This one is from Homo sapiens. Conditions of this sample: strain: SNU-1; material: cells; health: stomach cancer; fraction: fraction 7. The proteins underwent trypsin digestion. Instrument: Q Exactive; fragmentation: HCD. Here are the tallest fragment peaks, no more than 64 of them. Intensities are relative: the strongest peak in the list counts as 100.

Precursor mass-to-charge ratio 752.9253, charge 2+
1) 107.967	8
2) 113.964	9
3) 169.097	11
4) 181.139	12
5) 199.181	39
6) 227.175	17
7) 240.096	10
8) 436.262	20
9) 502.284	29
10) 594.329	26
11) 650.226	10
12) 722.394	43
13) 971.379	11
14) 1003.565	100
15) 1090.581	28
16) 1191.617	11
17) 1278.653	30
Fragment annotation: {"181.139": "y(1)", "436.262": "y(4)", "594.329": "y(6)", "722.394": "y(7)", "1003.565": "y(10)", "1090.581": "y(11)", "1278.653": "y(13)", "227.175": "b(2)", "502.284": "b(5)", "199.181": "a(2)", "169.097": "int. PA"}
ID: LLSTSPALQGTPASR(+6)
Match confidence: very strong
Modified residues: a heavy SILAC label on R15; Chemical formula: C58[13C]6H111N19O22; Theoretical neutral mass: 1503.8352 Da; Precursor error: +0.5 ppm; Explained intensity: 86%; Source protein: Neurochondrin (NCDN, Q9UBB6); Residues: 579-593; Observed mass: 1503.836 Da